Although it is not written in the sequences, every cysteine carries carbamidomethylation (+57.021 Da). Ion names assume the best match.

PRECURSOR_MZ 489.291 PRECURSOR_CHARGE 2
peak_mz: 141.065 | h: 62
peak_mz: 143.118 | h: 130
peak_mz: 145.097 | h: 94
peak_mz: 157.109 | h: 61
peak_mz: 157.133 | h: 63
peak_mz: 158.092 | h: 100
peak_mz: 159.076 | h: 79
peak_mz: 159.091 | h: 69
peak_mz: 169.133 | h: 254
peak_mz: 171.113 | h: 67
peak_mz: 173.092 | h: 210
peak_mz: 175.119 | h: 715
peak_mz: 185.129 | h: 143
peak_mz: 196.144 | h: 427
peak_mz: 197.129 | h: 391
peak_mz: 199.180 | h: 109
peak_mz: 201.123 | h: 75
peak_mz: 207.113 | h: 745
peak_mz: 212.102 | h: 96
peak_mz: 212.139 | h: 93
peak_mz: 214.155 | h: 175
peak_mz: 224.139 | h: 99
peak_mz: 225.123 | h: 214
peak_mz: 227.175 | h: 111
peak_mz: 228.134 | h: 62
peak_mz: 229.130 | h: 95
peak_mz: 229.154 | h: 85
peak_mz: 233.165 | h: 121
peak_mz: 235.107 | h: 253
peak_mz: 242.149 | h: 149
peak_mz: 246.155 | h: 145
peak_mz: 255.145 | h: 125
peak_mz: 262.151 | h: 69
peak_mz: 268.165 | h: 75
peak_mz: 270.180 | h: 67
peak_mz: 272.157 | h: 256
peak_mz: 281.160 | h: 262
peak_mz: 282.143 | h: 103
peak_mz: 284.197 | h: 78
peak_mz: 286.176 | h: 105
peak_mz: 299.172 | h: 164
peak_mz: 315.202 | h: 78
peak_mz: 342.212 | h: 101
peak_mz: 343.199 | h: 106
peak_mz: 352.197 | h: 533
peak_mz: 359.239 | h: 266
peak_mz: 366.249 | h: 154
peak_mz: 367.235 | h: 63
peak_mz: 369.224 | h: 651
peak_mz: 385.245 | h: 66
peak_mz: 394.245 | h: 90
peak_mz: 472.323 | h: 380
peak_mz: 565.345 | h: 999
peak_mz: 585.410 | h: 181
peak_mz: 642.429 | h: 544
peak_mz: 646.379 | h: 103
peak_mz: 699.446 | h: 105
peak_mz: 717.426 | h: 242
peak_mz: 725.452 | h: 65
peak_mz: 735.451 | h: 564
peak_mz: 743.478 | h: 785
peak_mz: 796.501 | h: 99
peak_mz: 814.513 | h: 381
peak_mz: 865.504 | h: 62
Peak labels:
175.12 → y1
246.16 → y2
359.24 → y3
472.32 → y4
585.41 → y5
642.43 → y6
743.48 → y7
814.51 → y8
235.11 → b2
157.11 → y1-H2O
158.09 → y1-NH3
229.13 → y2-NH3
342.21 → y3-NH3
796.50 → y8-H2O
207.11 → a2
272.16 → internal-TGL
284.20 → internal-GLL
343.20 → internal-ATGL
385.25 → internal-TGLL
Matches:
* YATGLLLAR (prob. 0.99)
Modified residues: none
Molecular formula: C45H76N12O12
Monoisotopic mass: 976.5706 Da
Bonds covered: 8 of 8
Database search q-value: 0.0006
Residues the ladder does not order: none

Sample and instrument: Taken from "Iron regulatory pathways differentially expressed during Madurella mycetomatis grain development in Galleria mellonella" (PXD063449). Species: Madurella mycetomatis. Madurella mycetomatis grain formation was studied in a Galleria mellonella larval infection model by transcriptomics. The sample: strain: MM55; material: mycelia; treatment: iron limitation; time: 7 days; medium: iron-deplete yeast nitrogen base with glucose and glutamine, pH 6.5; extract: SDS lysate, FASP tryptic digest. The digestion used trypsin. For these measurements the instrument was Q Exactive and fragmentation was done by HCD.